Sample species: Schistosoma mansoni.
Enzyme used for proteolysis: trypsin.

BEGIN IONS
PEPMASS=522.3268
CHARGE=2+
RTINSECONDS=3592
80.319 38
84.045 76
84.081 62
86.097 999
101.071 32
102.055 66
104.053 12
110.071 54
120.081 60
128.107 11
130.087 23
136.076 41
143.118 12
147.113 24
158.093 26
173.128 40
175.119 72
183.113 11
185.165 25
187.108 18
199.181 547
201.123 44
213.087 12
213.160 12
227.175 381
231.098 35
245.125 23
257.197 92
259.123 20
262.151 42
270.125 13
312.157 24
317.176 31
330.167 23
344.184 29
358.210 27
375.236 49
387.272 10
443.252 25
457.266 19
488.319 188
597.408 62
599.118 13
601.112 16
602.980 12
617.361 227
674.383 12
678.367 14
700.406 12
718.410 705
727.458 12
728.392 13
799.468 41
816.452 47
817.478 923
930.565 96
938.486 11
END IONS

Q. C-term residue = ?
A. Arginine, symbol R.

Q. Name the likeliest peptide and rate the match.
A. LLVTEILSR (99%)

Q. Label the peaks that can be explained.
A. immonium E-H2O = 84.045 | immonium L/I = 86.097 | immonium E = 102.055 | y1-NH3 = 158.093 | VT-CO internal = 173.128 | y1 = 175.119 | VT-H2O internal = 183.113 | LV-CO internal = 185.165 | a2 = 199.181 | VT internal = 201.123 | TE-H2O internal = 213.087 | LV internal = 213.160 | b2 = 227.175 | TE internal = 231.098 | y2-NH3 = 245.125 | y2 = 262.151 | VTE-H2O internal = 312.157 | VTE internal = 330.167 | TEI internal = 344.184 | y3-NH3 = 358.210 | y3 = 375.236 | LVTE internal = 443.252 | y8-NH3 2+ = 457.266 | y4 = 488.319 | y5 = 617.361 | y6-H2O = 700.406 | y6 = 718.410 | y7-H2O = 799.468 | y7 = 817.478 | y8 = 930.565

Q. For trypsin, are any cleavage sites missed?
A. Missed cleavages: none.

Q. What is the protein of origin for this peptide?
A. Ctg4a-related (A0A3Q0KGK5), residues 10 to 18.

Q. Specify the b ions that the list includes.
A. b2.

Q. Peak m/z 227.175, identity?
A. Assignment for m/z 227.175: b2, i.e. the first 2 residues (LL), charge 1+.